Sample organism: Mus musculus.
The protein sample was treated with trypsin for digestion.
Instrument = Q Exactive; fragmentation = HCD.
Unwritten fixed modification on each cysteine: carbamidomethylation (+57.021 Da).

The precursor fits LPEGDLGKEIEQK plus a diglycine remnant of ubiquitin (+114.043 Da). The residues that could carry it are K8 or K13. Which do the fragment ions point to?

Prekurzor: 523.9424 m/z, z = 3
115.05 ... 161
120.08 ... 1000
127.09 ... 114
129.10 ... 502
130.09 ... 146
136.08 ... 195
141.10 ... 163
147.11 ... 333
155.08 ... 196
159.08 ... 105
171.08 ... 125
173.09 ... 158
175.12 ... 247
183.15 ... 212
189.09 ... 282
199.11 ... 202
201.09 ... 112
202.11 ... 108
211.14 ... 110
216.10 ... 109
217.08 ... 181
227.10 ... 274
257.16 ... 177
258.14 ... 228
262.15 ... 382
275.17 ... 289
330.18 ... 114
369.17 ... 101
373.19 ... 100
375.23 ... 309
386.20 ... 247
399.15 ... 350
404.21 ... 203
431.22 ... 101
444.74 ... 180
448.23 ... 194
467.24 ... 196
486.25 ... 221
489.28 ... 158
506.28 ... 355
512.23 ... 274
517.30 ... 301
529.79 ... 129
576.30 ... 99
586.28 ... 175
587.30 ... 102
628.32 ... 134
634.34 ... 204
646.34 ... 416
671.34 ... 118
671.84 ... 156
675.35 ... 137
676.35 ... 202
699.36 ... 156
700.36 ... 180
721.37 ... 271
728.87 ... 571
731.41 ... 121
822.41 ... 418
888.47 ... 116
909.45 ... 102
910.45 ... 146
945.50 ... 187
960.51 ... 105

Site: K8. Peptide: LPEGDLGK[GG]EIEQK. The modification must be on K8, not on K13, to fit y1 at 147.11, y2 at 275.17 and y4 at 517.30.

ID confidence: 0.99
Marked peaks: 147.11 y1, 275.17 y2, 404.21 y3, 517.30 y4, 646.34 y5, 888.47 y6, 444.74 y6++, 945.50 y7, 529.79 y8++, 728.87 y12++, 486.25 y12+++, 211.14 b2, 512.23 b5, 129.10 y1-H2O, 130.09 y1-NH3, 257.16 y2-H2O, 258.14 y2-NH3, 386.20 y3-H2O, 628.32 y5-H2O, 671.34 y11-H2O++, 183.15 a2, 399.15 internal-PEGD, 671.84 y11-H2O++ iso1